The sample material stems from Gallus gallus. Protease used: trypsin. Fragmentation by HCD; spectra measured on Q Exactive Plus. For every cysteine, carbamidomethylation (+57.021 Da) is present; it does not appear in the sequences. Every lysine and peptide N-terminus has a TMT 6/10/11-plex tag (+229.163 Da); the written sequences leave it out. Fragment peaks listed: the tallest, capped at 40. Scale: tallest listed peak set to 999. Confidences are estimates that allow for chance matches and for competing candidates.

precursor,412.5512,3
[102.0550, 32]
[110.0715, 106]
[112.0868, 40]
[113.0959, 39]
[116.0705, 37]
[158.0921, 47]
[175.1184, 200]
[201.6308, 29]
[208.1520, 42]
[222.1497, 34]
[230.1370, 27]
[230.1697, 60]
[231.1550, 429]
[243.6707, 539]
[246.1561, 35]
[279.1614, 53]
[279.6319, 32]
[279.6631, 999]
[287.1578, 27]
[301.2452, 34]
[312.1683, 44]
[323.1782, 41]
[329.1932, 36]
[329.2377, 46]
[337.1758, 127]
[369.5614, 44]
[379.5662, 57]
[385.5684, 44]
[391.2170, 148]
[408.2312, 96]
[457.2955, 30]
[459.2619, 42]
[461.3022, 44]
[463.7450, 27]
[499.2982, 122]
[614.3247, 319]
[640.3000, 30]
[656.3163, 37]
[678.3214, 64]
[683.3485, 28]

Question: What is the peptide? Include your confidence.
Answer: RGN[+0.9840]DAVM[+15.9949]AR (probable, 95%)

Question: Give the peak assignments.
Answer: b3 2+ (279.66), y6-CH4SO (614.32), y1 (175.12), prec-CH4SO 3+ (391.22), b4 2+ (337.18), y5-CH4SO (499.30), y6 (678.32), whole tag (230.17), y1-NH3 (158.09), imm(R-NH3) (112.09), b4-NH3 (656.32), y3-CH4SO (329.19), y2 (246.16), b2 2+ (222.15)

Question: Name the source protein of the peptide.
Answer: Cytoplasmic aconitate hydratase (ACO1, Q90875), residues 713 to 721.